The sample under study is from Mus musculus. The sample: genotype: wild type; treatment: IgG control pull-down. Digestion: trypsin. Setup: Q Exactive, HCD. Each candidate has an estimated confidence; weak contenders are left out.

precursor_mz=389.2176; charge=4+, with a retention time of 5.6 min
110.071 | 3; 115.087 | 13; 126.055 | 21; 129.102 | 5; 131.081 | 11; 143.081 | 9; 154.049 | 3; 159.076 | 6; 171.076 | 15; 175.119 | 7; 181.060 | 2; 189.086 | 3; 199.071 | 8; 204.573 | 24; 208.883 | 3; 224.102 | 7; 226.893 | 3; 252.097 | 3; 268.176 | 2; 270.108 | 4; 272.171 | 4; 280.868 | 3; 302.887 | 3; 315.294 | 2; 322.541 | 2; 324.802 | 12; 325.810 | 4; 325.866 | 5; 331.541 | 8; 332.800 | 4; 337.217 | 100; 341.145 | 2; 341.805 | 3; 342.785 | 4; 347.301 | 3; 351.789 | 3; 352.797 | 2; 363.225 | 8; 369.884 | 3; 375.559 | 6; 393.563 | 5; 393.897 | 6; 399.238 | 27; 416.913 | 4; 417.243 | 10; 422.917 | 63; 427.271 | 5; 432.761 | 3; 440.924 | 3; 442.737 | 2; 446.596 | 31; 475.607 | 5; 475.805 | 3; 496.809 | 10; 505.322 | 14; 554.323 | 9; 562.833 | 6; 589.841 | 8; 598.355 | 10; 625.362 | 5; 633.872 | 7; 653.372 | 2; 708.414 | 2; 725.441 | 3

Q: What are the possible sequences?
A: ESAAADKRPTVRPR (confidence 99%)

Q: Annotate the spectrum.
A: 175.119 (y1), 272.171 (y2), 725.441 (y6), 363.225 (y6++), 505.322 (y8++), 337.217 (y8+++), 562.833 (y9++), 375.559 (y9+++), 598.355 (y10++), 399.238 (y10+++), 633.872 (y11++), 422.917 (y11+++), 446.596 (y12+++), 475.607 (y13+++), 708.414 (y6-NH3), 432.761 (y7-NH3++), 496.809 (y8-NH3++), 554.323 (y9-NH3++), 589.841 (y10-NH3++), 625.362 (y11-NH3++), 199.071 (b2-H2O), 270.108 (b3-H2O), 341.145 (b4-H2O), 189.086 (a2), 115.087 (int. AA-CO), 131.081 (int. SA-CO), 143.081 (int. AA), 159.076 (int. SA)